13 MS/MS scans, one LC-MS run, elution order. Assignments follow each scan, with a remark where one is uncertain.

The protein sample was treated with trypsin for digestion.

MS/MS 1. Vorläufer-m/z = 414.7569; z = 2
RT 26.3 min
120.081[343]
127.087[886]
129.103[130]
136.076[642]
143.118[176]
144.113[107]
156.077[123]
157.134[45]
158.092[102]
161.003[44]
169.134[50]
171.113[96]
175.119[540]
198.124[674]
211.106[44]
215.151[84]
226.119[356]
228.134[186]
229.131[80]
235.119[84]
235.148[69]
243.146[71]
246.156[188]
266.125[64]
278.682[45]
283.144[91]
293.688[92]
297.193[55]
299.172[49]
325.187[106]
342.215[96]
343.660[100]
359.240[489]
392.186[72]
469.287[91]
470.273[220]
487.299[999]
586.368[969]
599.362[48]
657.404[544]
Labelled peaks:
ion	m/z
y(1)	175.119
y(2)	246.156
y(3)	359.240
y(4)	487.299
y(5)	586.368
y(5)++	293.688
y(6)	657.404
b(2)	243.146
b(3)	342.215
b(4)	470.273
y(1)-NH3	158.092
y(2)-NH3	229.131
y(4)-H2O	469.287
b(2)-NH3	226.119
b(3)-NH3	325.187
a(1)	144.113
a(2)	215.151
internal AV-CO	143.118
internal AV	171.113
internal VQ	228.134
internal AVQ	299.172
Matches:
- K(carb)AVQLAR	65%
- (carb)-KAVQLAR	25%

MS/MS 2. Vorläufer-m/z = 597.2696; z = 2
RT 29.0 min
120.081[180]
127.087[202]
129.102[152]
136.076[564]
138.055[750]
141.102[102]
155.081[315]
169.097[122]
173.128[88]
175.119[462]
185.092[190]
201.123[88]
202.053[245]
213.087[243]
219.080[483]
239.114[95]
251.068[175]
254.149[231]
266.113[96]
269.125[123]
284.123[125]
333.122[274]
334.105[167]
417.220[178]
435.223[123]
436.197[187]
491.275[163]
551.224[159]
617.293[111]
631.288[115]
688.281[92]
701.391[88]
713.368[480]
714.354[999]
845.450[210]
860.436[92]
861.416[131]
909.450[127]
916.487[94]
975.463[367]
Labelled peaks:
ion	m/z
y(1)	175.119
y(4)	417.220
y(7)	714.354
y(8)	861.416
y(9)	975.463
b(2)	219.080
b(3)	333.122
b(2)-CH4SO	155.081
b(3)-CH4SO	269.125
imm(F)	120.081
Matches:
- AM(ox)NFPAQ(deam)AGNR	65%
- AM(ox)NFPAQAGN(deam)R	15%
- AM(ox)N(deam)FPAQAGNR	15%

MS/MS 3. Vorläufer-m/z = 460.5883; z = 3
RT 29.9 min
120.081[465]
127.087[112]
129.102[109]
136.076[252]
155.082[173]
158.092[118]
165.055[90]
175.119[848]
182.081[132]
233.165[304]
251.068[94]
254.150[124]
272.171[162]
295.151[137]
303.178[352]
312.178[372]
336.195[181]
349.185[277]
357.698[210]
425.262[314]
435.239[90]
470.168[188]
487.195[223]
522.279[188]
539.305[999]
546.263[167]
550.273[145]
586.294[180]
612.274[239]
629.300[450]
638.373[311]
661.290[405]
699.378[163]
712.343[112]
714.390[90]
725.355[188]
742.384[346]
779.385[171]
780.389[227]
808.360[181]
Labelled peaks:
ion	m/z
y(1)	175.119
y(2)	312.178
y(3)	425.262
y(4)	539.305
y(5)	638.373
b(5)	629.300
b(6)	742.384
y(1)-NH3	158.092
y(2)-NH3	295.151
y(4)-NH3	522.279
b(5)-NH3	612.274
b(6)-NH3	725.355
a(6)	714.390
Matches:
- GK(carb)RDELVNIHR	90%
Formula: C57H98N22O18 | Order not fixed by the main ion series: G1-E5

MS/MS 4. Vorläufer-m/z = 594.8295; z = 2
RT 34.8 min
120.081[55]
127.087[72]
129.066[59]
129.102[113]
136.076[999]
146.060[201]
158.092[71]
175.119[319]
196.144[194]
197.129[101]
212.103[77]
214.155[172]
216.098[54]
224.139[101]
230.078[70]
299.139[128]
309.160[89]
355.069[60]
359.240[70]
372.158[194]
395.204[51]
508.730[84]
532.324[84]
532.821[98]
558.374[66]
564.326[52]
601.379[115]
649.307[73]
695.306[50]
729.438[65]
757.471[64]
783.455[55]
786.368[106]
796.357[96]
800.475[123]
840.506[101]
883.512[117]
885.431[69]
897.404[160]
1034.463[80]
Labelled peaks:
ion	m/z
y(1)	175.119
y(3)	359.240
y(5)	601.379
y(6)	729.438
y(7)	800.475
y(1)-NH3	158.092
y(7)-NH3	783.455
y(8)-CH4SO	883.512
b(2)-H2O	224.139
b(3)-NH3	372.158
a(2)	214.155
Matches:
- QIM(ox)AQAK(carb)ALR	85%
Formula: C49H89N17O15S | Order not fixed by the main ion series: Q1-M3, A6-K7, A8-L9

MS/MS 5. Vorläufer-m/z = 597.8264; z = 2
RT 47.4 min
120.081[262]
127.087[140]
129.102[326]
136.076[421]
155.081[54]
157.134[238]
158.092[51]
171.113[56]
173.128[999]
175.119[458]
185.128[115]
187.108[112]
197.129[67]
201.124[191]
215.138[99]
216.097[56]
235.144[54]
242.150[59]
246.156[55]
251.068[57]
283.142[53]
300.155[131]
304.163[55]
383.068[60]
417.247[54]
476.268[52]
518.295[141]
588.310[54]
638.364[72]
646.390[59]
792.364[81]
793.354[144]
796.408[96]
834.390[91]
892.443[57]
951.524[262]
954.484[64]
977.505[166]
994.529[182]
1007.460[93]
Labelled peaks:
ion	m/z
y(1)	175.119
y(2)	304.163
y(3)	417.247
y(4)	518.295
y(5)	646.390
y(8)	951.524
y(8)++	476.268
y(1)-NH3	158.092
b(3)-H2O	283.142
imm(F)	120.081
Matches:
- (carb)-TVGTFKTIER	40%
- TVGTFK(carb)TIER	10%

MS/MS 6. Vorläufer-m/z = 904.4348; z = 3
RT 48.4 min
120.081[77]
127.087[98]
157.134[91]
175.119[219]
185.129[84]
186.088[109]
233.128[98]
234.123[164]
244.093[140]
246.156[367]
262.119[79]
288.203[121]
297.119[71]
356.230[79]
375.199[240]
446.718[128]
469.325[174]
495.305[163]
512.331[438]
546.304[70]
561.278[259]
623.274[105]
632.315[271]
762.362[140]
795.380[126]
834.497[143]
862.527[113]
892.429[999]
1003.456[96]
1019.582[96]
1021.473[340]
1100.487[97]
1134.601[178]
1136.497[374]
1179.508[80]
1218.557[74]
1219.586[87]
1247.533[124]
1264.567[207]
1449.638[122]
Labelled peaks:
ion	m/z
y(1)	175.119
y(2)	246.156
y(3)	375.199
y(4)	561.278
y(5)	632.315
y(6)	795.380
y(7)	892.429
y(7)++	446.718
y(8)	1021.473
y(9)	1136.497
y(10)	1264.567
y(12)	1449.638
y(19)++	1100.487
b(2)	185.129
b(3)	356.230
b(4)	512.331
b(7)	834.497
b(9)	1019.582
b(10)	1134.601
y(8)-H2O	1003.456
y(10)-NH3	1247.533
b(4)-NH3	495.305
a(2)	157.134
internal QG	186.088
internal QD	244.093
internal PPQGQD	623.274
Matches:
- LAK(carb)RPPQGQDQGQQDEPYAWEAR	90%
Formula: C116H175N37O39 | Order not fixed by the main ion series: L1-A2, P5-Q7, G8-Q9, G12-Q13

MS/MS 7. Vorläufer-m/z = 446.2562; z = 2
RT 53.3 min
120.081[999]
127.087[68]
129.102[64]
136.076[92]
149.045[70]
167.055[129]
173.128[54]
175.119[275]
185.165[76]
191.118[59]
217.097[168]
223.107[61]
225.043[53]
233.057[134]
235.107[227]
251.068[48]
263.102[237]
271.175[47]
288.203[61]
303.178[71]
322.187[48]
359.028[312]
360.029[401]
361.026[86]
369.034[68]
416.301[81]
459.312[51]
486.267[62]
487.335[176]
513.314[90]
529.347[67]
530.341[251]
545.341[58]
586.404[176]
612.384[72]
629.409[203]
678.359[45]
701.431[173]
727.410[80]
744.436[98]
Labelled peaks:
ion	m/z
y(1)	175.119
y(2)	288.203
y(4)	530.341
y(5)	629.409
y(6)	744.436
b(2)	263.102
y(2)-NH3	271.175
y(4)-NH3	513.314
y(5)-NH3	612.384
y(6)-NH3	727.410
a(2)	235.107
imm(F)	120.081
Matches:
- FDVAK(carb)LR	85%
Formula: C40H66N12O11 | Order not fixed by the main ion series: A4-K5

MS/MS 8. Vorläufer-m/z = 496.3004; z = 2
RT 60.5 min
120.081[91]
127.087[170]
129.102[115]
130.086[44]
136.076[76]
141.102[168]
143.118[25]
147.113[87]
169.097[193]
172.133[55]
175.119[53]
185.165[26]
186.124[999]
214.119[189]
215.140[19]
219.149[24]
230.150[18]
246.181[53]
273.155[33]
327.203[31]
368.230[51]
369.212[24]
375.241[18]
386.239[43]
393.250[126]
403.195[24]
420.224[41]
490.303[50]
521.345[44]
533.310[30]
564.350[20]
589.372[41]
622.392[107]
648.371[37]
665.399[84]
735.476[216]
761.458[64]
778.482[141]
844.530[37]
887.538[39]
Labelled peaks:
ion	m/z
y(1)	147.113
y(2)	246.181
y(3)	393.250
y(4)	564.350
y(5)	665.399
y(6)	778.482
b(2)	214.119
b(3)	327.203
y(1)-H2O	129.102
y(1)-NH3	130.086
y(3)-H2O	375.241
y(5)-NH3	648.371
y(6)-NH3	761.458
a(2)	186.124
internal LT	215.140
internal TK(carb)	273.155
internal LTK(carb)-H2O	368.230
internal LTK(carb)	386.239
internal TK(carb)F	420.224
internal LTK(carb)F	533.310
imm(F)	120.081
Matches:
- NVLTK(carb)FVK	90%
Formula: C46H78N12O12 | Order not fixed by the main ion series: N1-V2

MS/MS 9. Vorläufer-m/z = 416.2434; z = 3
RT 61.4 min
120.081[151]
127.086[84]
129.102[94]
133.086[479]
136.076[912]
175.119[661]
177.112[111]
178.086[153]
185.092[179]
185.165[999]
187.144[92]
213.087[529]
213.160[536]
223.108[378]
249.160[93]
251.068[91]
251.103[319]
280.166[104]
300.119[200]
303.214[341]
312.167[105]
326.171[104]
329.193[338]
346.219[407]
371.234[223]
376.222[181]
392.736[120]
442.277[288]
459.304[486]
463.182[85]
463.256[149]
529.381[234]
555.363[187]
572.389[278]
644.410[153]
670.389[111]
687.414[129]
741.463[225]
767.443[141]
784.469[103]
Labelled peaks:
ion	m/z
y(1)	175.119
y(2)	346.219
y(3)	459.304
y(4)	572.389
y(5)	687.414
y(6)	784.469
y(6)++	392.736
b(2)	213.160
b(3)	376.222
b(4)	463.256
y(2)-NH3	329.193
y(3)-NH3	442.277
y(4)-NH3	555.363
y(5)-NH3	670.389
y(6)-NH3	767.443
a(2)	185.165
internal SP	185.092
internal PD	213.087
internal YS-CO	223.108
internal YS	251.103
internal SPD	300.119
internal PDL	326.171
internal YSPD	463.182
imm(Y)	136.076
Matches:
- VIYSPDLLK(carb)R	90%
Formula: C57H95N15O16 | Order not fixed by the main ion series: V1-I2

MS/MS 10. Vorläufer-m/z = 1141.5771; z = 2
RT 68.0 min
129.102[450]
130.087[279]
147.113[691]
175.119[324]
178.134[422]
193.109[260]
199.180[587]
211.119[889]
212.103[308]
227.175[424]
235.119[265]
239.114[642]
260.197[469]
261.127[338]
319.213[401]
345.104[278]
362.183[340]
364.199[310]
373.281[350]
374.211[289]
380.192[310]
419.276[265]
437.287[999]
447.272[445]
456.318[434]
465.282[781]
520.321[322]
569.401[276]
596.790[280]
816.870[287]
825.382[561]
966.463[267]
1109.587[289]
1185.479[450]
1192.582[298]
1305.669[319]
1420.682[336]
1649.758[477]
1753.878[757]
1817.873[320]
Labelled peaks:
ion	m/z
y(1)	147.113
y(2)	260.197
y(3)	373.281
y(4)	520.321
y(16)	1817.873
b(2)	227.175
b(4)	465.282
b(11)	1192.582
b(11)++	596.790
b(12)	1305.669
b(13)	1420.682
b(15)	1649.758
b(15)++	825.382
y(1)-H2O	129.102
y(1)-NH3	130.087
y(4)-CH4SO	456.318
y(5)-CH4SO	569.401
y(16)-CH4SO	1753.878
b(4)-H2O	447.272
b(15)-NH3++	816.870
a(2)	199.180
a(4)	437.287
internal TH-CO	211.119
internal HP	235.119
internal TH	239.114
internal IM(ox)	261.127
internal DND	345.104
internal IM(ox)L	374.211
Matches:
- IITHPN(-nh3)FNGNTLDNDIM(ox)LIK	25%
- IITHPNFN(-nh3)GNTLDNDIM(ox)LIK	25%
- IITHPNFNGN(-nh3)TLDNDIM(ox)LIK	20%

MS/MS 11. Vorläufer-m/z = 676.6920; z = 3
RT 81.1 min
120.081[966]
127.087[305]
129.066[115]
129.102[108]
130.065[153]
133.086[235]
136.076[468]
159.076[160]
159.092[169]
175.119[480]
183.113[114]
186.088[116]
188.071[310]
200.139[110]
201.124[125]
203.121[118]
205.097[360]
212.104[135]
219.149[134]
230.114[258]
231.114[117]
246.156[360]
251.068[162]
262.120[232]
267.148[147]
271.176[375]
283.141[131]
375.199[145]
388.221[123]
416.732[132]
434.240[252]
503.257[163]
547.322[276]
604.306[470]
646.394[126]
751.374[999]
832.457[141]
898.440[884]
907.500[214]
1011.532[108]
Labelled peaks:
ion	m/z
y(1)	175.119
y(2)	246.156
y(3)	375.199
y(4)	503.257
y(5)	604.306
y(6)	751.374
y(7)	898.440
y(8)	1011.532
b(2)	271.176
b(3)	434.240
b(4)	547.322
b(5)	646.394
b(6)++	388.221
b(7)	832.457
b(7)++	416.732
b(2)-H2O++	127.087
internal GA	129.066
internal AN	186.088
internal TQ-H2O	212.104
internal TQ	230.114
imm(F)	120.081
imm(Y)	136.076
Matches:
- VK(carb)YIVEGANLFFTQEAR	45%
- (carb)-VKYIVEGANLFFTQEAR	45%

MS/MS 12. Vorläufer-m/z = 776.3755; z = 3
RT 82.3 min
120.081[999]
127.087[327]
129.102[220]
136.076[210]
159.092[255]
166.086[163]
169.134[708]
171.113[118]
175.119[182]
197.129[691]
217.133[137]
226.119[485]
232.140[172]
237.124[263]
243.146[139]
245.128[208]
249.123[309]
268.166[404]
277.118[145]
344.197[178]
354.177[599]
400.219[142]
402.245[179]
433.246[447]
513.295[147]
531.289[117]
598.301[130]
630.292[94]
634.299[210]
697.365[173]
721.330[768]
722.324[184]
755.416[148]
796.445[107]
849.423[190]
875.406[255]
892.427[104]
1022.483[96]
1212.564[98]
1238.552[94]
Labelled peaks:
ion	m/z
y(1)	175.119
y(2)	232.140
y(4)	402.245
y(5)	531.289
y(6)	634.299
y(7)	721.330
y(8)	892.427
y(15)++	849.423
b(2)	277.118
b(5)	630.292
y(8)-NH3	875.406
y(11)-NH3	1238.552
a(2)	249.123
internal PFV	344.197
internal PQQ	354.177
internal PQQPF	598.301
internal PQQPFV	697.365
imm(F)	120.081
Matches:
- FEPQQPFVVDTFK[+43.0058]SCEGLGR	40%

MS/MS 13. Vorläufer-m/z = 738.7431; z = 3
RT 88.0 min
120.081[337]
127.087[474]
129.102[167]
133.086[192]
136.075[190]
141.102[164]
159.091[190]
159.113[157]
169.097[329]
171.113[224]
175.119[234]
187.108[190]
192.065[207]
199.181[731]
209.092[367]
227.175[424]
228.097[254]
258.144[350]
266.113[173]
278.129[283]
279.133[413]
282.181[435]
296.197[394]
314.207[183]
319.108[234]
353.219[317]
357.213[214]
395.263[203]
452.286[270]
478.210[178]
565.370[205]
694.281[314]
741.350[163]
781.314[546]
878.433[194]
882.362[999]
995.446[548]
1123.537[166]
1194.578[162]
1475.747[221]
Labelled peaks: no assignments
Matches: not identified